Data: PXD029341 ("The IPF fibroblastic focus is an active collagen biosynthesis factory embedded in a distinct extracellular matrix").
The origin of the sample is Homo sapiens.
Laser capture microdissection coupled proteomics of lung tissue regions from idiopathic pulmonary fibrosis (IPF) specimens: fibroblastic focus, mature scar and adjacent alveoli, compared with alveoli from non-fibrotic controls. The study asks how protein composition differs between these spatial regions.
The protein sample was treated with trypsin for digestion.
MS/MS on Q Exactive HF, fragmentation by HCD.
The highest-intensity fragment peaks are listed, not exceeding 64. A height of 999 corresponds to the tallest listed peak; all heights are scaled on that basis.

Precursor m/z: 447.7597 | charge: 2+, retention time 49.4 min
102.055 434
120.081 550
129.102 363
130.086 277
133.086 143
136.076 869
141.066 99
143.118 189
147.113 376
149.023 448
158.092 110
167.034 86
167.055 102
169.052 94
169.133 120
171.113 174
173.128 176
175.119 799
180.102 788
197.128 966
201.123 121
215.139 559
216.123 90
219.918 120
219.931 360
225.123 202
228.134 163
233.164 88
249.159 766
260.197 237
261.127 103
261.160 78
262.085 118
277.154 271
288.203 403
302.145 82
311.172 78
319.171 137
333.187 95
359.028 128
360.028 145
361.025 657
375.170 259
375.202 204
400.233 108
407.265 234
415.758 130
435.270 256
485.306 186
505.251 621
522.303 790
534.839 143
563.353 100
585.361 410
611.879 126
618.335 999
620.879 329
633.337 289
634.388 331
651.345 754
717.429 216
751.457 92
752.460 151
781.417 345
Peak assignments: 120.081 imm(F), 129.102 y1-H2O, 130.086 y1-NH3, 147.113 y1, 197.128 b2-CH4SO, 260.197 y2, 261.127 b2, 311.172 b3-CH4SO, 375.170 b3, 407.265 y3, 415.758 p-CH4SO 2+, 634.388 y5, 717.429 y6-CH4SO, 781.417 y6
Best candidate: LM[+15.9949]NIFLK, probability 0.90
Mods: oxidation on M2
Share of listed intensity explained: 23%
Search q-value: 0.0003
Source protein: Complement C3 (C3, P01024)
Species: Homo sapiens
Order taken from the database: none